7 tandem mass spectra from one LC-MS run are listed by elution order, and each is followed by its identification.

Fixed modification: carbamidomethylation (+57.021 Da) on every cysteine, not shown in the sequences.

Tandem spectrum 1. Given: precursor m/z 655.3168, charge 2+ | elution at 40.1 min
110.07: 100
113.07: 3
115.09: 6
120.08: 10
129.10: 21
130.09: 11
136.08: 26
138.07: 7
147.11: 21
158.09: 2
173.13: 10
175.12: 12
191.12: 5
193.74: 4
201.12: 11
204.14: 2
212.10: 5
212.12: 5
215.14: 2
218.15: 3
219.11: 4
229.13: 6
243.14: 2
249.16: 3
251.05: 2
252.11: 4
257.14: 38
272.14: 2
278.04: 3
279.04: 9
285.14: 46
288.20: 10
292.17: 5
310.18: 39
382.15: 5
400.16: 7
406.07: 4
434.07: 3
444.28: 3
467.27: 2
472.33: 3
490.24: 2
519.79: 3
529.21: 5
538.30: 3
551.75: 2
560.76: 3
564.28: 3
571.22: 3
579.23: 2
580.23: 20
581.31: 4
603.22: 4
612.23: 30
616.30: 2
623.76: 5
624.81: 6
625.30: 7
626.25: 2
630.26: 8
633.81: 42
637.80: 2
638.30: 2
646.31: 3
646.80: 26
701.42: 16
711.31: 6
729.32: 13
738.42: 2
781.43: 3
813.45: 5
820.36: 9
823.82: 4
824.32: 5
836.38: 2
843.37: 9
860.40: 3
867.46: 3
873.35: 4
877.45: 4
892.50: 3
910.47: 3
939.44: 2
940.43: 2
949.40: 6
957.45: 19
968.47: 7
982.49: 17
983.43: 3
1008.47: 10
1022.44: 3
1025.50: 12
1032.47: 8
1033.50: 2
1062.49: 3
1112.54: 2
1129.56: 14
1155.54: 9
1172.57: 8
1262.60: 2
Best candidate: HFDETVNR[Deamidated]YK
ID confidence: confident
Annotated peaks: 147.11 is y1 | 310.18 is y2 | 467.27 is y3 | 581.31 is y4 | 781.43 is y6 | 910.47 is y7 | 1025.50 is y8 | 1172.57 is y9 | 285.14 is b2 | 400.16 is b3 | 529.21 is b4 | 630.26 is b5 | 729.32 is b6 | 843.37 is b7 | 129.10 is y1-H2O | 130.09 is y1-NH3 | 292.17 is y2-H2O | 564.28 is y4-NH3 | 1008.47 is y8-NH3 | 1155.54 is y9-NH3 | 382.15 is b3-H2O | 711.31 is b6-H2O | 983.43 is b8-NH3 | 257.14 is a2 | 646.31 is p-H2O^2+ | 646.80 is p-NH3^2+ | 173.13 is int(TV-CO) | 201.12 is int(TV) | 272.14 is int(NR[Deamidated]) | 110.07 is Imm-H | 120.08 is Imm-F | 136.08 is Imm-Y

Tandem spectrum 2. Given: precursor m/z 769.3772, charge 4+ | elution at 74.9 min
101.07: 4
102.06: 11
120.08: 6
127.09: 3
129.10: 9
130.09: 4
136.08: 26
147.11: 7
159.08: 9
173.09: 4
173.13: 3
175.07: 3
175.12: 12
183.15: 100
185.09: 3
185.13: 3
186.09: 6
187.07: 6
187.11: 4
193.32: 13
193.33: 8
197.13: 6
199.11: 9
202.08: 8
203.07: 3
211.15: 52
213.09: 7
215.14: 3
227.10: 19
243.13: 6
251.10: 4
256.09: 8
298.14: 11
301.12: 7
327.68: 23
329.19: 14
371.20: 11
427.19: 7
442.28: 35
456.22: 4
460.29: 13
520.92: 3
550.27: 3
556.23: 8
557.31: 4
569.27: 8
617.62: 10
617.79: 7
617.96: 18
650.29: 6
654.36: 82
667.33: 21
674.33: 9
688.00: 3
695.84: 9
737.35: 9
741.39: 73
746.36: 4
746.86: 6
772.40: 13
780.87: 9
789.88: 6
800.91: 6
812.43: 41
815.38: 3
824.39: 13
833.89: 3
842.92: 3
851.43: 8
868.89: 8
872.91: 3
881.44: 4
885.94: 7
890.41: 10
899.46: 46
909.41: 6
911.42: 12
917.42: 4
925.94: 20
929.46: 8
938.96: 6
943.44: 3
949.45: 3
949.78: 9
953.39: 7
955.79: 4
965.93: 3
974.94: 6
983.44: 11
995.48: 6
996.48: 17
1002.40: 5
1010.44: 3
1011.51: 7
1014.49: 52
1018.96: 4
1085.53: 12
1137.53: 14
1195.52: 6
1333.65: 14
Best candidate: PIPEAEEAQRPEPVGTSSNADSASPDLGPR
ID confidence: confident
Annotated peaks: 175.12 is y1 | 329.19 is y3 | 442.28 is y4 | 557.31 is y5 | 654.36 is y6 | 327.68 is y6^2+ | 741.39 is y7 | 371.20 is y7^2+ | 812.43 is y8 | 899.46 is y9 | 1014.49 is y10 | 1085.53 is y11 | 211.15 is b2 | 674.33 is b12^2+ | 772.40 is b14^2+ | 800.91 is b15^2+ | 851.43 is b16^2+ | 995.48 is b19^2+ | 996.48 is y10-H2O | 842.92 is b16-NH3^2+ | 885.94 is b17-H2O^2+ | 929.46 is b18-H2O^2+ | 183.15 is a2 | 159.08 is int(GT) | 175.07 is int(SS) | 185.09 is int(SP) | 186.09 is int(NA) | 187.07 is int(AD) | 197.13 is int(PV) | 199.11 is int(PE-CO) | 202.08 is int(SN) | 203.07 is int(DS) | 213.09 is int(PD) | 227.10 is int(PE) | 298.14 is int(PEA) | 301.12 is int(NAD) | 427.19 is int(PEAE) | 556.23 is int(PEAEE) | 101.07 is Imm-Q | 102.06 is Imm-E

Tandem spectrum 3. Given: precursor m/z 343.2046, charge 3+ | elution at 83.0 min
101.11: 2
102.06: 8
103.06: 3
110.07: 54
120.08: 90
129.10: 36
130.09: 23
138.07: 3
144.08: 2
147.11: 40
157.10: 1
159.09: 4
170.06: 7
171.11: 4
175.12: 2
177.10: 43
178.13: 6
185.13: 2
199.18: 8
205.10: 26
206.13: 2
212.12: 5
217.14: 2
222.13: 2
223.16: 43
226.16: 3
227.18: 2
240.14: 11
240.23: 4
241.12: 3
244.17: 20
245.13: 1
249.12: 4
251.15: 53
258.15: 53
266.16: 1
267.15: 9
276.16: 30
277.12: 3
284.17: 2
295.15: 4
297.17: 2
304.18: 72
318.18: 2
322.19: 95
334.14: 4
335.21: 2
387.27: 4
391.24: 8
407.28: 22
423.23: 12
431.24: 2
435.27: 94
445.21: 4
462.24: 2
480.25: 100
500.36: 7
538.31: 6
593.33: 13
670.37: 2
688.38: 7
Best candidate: HIALLGFEK
ID confidence: confident
Annotated peaks: 147.11 is y1 | 276.16 is y2 | 423.23 is y3 | 212.12 is y3^2+ | 480.25 is y4 | 593.33 is y5 | 297.17 is y5^2+ | 251.15 is b2 | 322.19 is b3 | 435.27 is b4 | 129.10 is y1-H2O | 130.09 is y1-NH3 | 258.15 is y2-H2O | 462.24 is y4-H2O | 304.18 is b3-H2O | 223.16 is a2 | 407.28 is a4 | 171.11 is int(LG) | 177.10 is int(GF-CO) | 185.13 is int(IA) | 199.18 is int(LL-CO) | 205.10 is int(GF) | 227.18 is int(LL) | 249.12 is int(FE-CO) | 277.12 is int(FE) | 318.18 is int(LGF) | 334.14 is int(GFE) | 101.11 is Imm-K | 102.06 is Imm-E | 110.07 is Imm-H | 120.08 is Imm-F

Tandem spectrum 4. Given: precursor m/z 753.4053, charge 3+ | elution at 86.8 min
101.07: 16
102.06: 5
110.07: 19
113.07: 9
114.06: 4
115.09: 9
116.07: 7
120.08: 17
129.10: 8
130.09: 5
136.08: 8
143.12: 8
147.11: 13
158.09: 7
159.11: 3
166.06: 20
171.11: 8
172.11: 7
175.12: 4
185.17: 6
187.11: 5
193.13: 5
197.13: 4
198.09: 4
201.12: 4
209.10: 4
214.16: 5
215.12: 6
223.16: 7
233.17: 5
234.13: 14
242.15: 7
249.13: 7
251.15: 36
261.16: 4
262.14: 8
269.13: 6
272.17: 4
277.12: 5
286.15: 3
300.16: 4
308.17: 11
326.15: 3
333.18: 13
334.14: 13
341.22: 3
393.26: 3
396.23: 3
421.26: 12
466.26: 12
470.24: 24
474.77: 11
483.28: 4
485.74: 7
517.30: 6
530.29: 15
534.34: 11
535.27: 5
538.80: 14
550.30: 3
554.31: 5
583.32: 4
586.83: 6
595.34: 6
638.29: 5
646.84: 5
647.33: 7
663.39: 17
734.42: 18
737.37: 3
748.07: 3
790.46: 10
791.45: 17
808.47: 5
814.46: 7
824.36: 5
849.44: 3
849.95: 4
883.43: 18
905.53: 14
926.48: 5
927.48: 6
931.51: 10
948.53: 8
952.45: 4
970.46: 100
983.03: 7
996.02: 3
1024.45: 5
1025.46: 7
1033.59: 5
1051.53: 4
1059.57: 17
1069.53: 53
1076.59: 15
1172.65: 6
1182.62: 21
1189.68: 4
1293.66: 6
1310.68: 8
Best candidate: IHGLLEAGR[Deamidated]QLVSEGNIHADK
ID confidence: confident
Annotated peaks: 147.11 is y1 | 262.14 is y2 | 333.18 is y3 | 470.24 is y4 | 583.32 is y5 | 883.43 is y8 | 970.46 is y9 | 485.74 is y9^2+ | 1069.53 is y10 | 535.27 is y10^2+ | 1182.62 is y11 | 1310.68 is y12 | 251.15 is b2 | 308.17 is b3 | 421.26 is b4 | 534.34 is b5 | 663.39 is b6 | 734.42 is b7 | 791.45 is b8 | 396.23 is b8^2+ | 948.53 is b9 | 474.77 is b9^2+ | 1076.59 is b10 | 538.80 is b10^2+ | 1189.68 is b11 | 595.34 is b11^2+ | 129.10 is y1-H2O | 130.09 is y1-NH3 | 952.45 is y9-H2O | 1051.53 is y10-H2O | 1293.66 is y12-NH3 | 646.84 is y12-H2O^2+ | 647.33 is y12-NH3^2+ | 996.02 is y19-NH3^2+ | 931.51 is b9-NH3 | 466.26 is b9-NH3^2+ | 1059.57 is b10-NH3 | 530.29 is b10-NH3^2+ | 1172.65 is b11-NH3 | 586.83 is b11-NH3^2+ | 223.16 is a2 | 393.26 is a4 | 143.12 is int(GL-CO) | 159.11 is int(VS-CO) | 171.11 is int(GL) | 187.11 is int(VS) | 209.10 is int(HA) | 214.16 is int(QL-CO) | 215.12 is int(GR[Deamidated]) | 242.15 is int(QL) | 286.15 is int(R[Deamidated]Q) | 341.22 is int(QLV) | 101.07 is Imm-Q | 102.06 is Imm-E | 110.07 is Imm-H

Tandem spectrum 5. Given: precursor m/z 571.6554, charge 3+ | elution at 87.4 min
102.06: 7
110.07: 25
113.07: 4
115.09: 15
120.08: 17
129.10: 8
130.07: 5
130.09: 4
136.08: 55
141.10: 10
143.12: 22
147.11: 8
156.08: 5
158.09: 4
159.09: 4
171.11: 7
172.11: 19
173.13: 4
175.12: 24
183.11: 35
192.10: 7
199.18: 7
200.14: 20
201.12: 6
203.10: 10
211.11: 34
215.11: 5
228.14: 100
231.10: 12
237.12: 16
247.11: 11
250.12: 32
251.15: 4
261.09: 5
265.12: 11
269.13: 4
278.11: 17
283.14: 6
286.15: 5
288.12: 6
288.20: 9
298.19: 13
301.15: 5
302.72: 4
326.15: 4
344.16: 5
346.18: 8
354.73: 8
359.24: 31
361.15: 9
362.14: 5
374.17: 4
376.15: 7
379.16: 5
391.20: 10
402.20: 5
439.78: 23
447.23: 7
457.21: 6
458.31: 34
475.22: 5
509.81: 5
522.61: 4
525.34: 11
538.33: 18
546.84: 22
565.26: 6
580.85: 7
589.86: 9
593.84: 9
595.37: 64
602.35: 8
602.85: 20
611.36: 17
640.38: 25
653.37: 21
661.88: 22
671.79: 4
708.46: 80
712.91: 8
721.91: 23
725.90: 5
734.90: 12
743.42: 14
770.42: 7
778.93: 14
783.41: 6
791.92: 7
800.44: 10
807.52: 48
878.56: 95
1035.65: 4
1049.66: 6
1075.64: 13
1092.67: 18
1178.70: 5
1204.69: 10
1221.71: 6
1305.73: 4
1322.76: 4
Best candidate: INYTEGR[Deamidated]AVLHVALR
ID confidence: confident
Annotated peaks: 175.12 is y1 | 288.20 is y2 | 359.24 is y3 | 458.31 is y4 | 595.37 is y5 | 298.19 is y5^2+ | 708.46 is y6 | 354.73 is y6^2+ | 807.52 is y7 | 878.56 is y8 | 439.78 is y8^2+ | 1035.65 is y9 | 1092.67 is y10 | 546.84 is y10^2+ | 1221.71 is y11 | 611.36 is y11^2+ | 1322.76 is y12 | 661.88 is y12^2+ | 743.42 is y13^2+ | 800.44 is y14^2+ | 228.14 is b2 | 391.20 is b3 | 158.09 is y1-NH3 | 509.81 is y9-NH3^2+ | 1075.64 is y10-NH3 | 538.33 is y10-NH3^2+ | 1204.69 is y11-NH3 | 602.35 is y11-H2O^2+ | 602.85 is y11-NH3^2+ | 1305.73 is y12-NH3 | 653.37 is y12-NH3^2+ | 734.90 is y13-NH3^2+ | 791.92 is y14-NH3^2+ | 211.11 is b2-NH3 | 374.17 is b3-NH3 | 475.22 is b4-NH3 | 200.14 is a2 | 143.12 is int(AV-CO) | 171.11 is int(AV) | 203.10 is int(TE-CO) | 215.11 is int(GR[Deamidated]) | 231.10 is int(TE) | 237.12 is int(YT-CO) | 247.11 is int(YT-H2O) | 250.12 is int(NY-CO) | 251.15 is int(LH) | 265.12 is int(YT) | 278.11 is int(NY) | 286.15 is int(GR[Deamidated]A) | 288.12 is int(TEG) | 326.15 is int(EGR[Deamidated]-H2O) | 344.16 is int(EGR[Deamidated]) | 361.15 is int(NYT-H2O) | 379.16 is int(NYT) | 102.06 is Imm-E | 110.07 is Imm-H | 136.08 is Imm-Y

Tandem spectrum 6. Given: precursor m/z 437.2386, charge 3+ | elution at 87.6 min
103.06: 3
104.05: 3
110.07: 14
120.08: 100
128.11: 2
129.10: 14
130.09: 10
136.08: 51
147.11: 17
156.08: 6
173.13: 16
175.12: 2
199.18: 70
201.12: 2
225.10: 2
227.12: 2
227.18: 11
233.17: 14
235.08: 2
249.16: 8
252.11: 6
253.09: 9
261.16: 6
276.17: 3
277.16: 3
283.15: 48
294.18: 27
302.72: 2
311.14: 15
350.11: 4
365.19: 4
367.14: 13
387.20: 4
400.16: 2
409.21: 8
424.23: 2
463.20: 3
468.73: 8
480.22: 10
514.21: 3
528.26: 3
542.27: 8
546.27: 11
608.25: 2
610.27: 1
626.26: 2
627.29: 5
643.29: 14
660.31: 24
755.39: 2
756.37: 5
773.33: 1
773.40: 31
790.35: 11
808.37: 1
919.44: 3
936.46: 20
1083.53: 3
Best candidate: LIFYINHDFK
ID confidence: confident
Annotated peaks: 147.11 is y1 | 294.18 is y2 | 409.21 is y3 | 546.27 is y4 | 660.31 is y5 | 773.40 is y6 | 387.20 is y6^2+ | 936.46 is y7 | 468.73 is y7^2+ | 1083.53 is y8 | 542.27 is y8^2+ | 227.18 is b2 | 129.10 is y1-H2O | 130.09 is y1-NH3 | 276.17 is y2-H2O | 277.16 is y2-NH3 | 528.26 is y4-H2O | 643.29 is y5-NH3 | 755.39 is y6-H2O | 756.37 is y6-NH3 | 919.44 is y7-NH3 | 199.18 is a2 | 225.10 is int(HD-CO) | 233.17 is int(IF-CO) | 252.11 is int(NH) | 253.09 is int(HD) | 261.16 is int(IF) | 283.15 is int(FY-CO) | 311.14 is int(FY) | 365.19 is int(INH) | 367.14 is int(NHD) | 400.16 is int(HDF) | 424.23 is int(IFY) | 480.22 is int(INHD) | 514.21 is int(NHDF) | 110.07 is Imm-H | 120.08 is Imm-F | 136.08 is Imm-Y

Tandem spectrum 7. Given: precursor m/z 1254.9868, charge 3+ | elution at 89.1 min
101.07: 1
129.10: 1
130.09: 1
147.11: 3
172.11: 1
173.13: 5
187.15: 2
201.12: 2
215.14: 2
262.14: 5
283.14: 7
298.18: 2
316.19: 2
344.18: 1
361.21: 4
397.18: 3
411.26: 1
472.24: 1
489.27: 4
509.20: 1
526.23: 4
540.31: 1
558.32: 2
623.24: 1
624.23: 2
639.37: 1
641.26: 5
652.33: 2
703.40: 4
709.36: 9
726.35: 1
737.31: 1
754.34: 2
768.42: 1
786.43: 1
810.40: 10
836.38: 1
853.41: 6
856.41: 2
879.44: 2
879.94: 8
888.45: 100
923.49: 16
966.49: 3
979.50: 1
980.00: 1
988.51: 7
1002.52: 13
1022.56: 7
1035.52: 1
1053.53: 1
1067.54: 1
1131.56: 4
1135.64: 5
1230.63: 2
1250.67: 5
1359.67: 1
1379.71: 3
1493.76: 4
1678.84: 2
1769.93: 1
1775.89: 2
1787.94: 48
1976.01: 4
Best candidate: VRAGDNKYMHLKVFKSLPGQNEDLVLTGYQVDK
ID confidence: fairly confident
Annotated peaks: 147.11 is y1 | 262.14 is y2 | 361.21 is y3 | 489.27 is y4 | 652.33 is y5 | 709.36 is y6 | 810.40 is y7 | 923.49 is y8 | 1022.56 is y9 | 1135.64 is y10 | 1250.67 is y11 | 1379.71 is y12 | 1493.76 is y13 | 1678.84 is y15 | 1775.89 is y16 | 888.45 is y16^2+ | 1976.01 is y18 | 988.51 is y18^2+ | 1035.52 is b9 | 129.10 is y1-H2O | 130.09 is y1-NH3 | 344.18 is y3-NH3 | 472.24 is y4-NH3 | 879.44 is y16-H2O^2+ | 879.94 is y16-NH3^2+ | 979.50 is y18-H2O^2+ | 980.00 is y18-NH3^2+ | 173.13 is int(SL-CO) | 187.15 is int(LT-CO) | 201.12 is int(SL) | 215.14 is int(LT) | 283.14 is int(PGQ) | 298.18 is int(SLP) | 397.18 is int(PGQN) | 526.23 is int(PGQNE) | 641.26 is int(PGQNED) | 101.07 is Imm-Q

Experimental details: The sample derives from Homo sapiens. Sample conditions: material: saliva; clinical group: healthy; fraction: 8. Peptides were generated by digestion with trypsin. Precursor fragmentation: HCD.